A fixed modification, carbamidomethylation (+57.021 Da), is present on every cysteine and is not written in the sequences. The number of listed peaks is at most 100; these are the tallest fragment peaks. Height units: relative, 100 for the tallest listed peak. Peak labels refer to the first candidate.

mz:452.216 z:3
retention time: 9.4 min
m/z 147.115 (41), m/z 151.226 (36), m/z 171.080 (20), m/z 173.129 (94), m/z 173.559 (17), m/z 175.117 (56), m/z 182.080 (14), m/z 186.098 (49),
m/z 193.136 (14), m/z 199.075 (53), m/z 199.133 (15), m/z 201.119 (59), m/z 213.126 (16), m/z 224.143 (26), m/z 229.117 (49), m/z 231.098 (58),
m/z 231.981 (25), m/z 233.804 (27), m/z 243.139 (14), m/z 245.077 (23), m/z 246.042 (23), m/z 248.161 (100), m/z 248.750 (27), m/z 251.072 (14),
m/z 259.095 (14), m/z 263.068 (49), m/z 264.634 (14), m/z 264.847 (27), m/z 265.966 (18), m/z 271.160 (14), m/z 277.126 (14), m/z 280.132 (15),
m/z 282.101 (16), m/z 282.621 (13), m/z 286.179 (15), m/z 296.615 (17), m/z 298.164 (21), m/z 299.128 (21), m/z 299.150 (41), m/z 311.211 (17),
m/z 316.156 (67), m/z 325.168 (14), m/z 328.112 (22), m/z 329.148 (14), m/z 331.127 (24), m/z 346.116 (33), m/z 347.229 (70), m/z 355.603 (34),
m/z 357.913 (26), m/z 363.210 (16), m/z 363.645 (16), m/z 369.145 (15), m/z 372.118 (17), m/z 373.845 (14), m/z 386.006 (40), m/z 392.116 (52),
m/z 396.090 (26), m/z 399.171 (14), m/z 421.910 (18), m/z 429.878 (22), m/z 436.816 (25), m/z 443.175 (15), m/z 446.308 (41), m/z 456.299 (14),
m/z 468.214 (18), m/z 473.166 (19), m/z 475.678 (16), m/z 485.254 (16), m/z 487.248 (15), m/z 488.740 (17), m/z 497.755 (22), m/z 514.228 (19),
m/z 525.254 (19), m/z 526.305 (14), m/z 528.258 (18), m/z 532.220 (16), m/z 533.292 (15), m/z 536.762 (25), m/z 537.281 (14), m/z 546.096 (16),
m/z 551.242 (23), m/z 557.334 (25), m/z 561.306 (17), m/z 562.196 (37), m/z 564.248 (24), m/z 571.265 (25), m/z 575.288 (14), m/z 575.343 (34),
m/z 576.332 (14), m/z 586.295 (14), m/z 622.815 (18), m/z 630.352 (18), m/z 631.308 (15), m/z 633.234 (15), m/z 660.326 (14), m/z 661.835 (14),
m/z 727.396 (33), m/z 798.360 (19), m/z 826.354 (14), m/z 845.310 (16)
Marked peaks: 147.12 y1; 248.16 y2; 347.23 y3; 575.34 y5; 201.12 b2; 316.16 b3; 557.33 y5-H2O; 173.13 a2
Ranking: {"TVDM(ox)ESTEVVTK": "98%"}
PTMs: oxidation on M4
Calculated monoisotopic mass: 1353.6334 Da
Intensity explained: 19%
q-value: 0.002
Measured neutral mass: 1353.626 Da
Stretches of unproven order: T1-V2, M4-T7, E8-V9

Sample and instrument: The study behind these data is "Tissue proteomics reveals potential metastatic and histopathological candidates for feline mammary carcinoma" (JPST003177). The study profiles the tissue proteome of feline mammary carcinoma to find candidate markers of metastasis and of histological grade and type. Tumour tissues from cats with metastatic and non-metastatic carcinoma, of various grades and types, were analysed by shotgun LC-MS/MS, with control tissues for comparison. Most samples were injected several times. The protein sample was treated with trypsin for digestion.